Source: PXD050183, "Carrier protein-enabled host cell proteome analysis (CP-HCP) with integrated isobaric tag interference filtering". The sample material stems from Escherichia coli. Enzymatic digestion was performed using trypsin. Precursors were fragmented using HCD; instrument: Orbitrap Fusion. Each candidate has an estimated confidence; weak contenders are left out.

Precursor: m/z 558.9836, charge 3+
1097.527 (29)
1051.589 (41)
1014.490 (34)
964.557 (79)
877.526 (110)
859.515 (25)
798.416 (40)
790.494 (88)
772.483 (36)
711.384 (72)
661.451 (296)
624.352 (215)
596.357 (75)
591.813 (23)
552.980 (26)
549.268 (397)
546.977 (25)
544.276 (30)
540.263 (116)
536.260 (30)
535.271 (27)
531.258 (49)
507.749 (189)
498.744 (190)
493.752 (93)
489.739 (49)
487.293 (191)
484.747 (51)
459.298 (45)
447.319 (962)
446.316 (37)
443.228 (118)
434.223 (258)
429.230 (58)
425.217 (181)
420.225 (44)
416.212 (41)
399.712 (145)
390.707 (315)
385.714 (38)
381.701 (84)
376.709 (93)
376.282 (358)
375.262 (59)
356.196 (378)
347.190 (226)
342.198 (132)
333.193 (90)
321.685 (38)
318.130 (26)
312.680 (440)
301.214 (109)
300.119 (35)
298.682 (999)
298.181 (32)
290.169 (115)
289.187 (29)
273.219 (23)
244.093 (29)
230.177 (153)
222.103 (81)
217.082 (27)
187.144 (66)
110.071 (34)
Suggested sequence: (+229.16)-AWHSSSETIAK(+229.16)
Estimated confidence: 0.99
PTMs: a TMT 6/10/11-plex tag on the N-terminus and a TMT 6/10/11-plex tag on K11; Monoisotopic mass: 1673.9143 Da; Explained intensity: 66%; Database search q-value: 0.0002; From protein: Alkyl hydroperoxide reductase C (ahpC, P0AE10); Position in protein: 81-91; Species: Escherichia coli; Stretches of unproven order: T8-I9
Labelled peaks:
1097.527 (29) b8-H2O
1051.589 (41) y8
1014.490 (34) b7
964.557 (79) y7
877.526 (110) y6
859.515 (25) y6-H2O
798.416 (40) b5
790.494 (88) y5
772.483 (36) y5-H2O
711.384 (72) b4
661.451 (296) y4
624.352 (215) b3
596.357 (75) a3
591.813 (23) ?
552.980 (26) precursor-H2O^3
549.268 (397) b8-H2O^2
546.977 (25) ?
544.276 (30) ?
540.263 (116) ?
536.260 (30) ?
535.271 (27) ?
531.258 (49) ?
507.749 (189) b7^2
498.744 (190) b7-H2O^2
493.752 (93) ?
489.739 (49) ?
487.293 (191) b2
484.747 (51) ?
459.298 (45) a2
447.319 (962) y2
446.316 (37) ?
443.228 (118) b6^2
434.223 (258) b6-H2O^2
429.230 (58) ?
425.217 (181) ?
420.225 (44) ?
416.212 (41) ?
399.712 (145) b5^2
390.707 (315) b5-H2O^2
385.714 (38) ?
381.701 (84) ?
376.709 (93) ?
376.282 (358) y1
375.262 (59) ?
356.196 (378) b4^2
347.190 (226) b4-H2O^2
342.198 (132) ?
333.193 (90) ?
321.685 (38) ?
318.130 (26) internal-SET
312.680 (440) b3^2
301.214 (109) b1
300.119 (35) internal-SET-H2O
298.682 (999) ?
298.181 (32) ?
290.169 (115) ?
289.187 (29) ?
273.219 (23) a1
244.093 (29) ?
230.177 (153) ?
222.103 (81) ?
217.082 (27) internal-SE
187.144 (66) ?
110.071 (34) imm H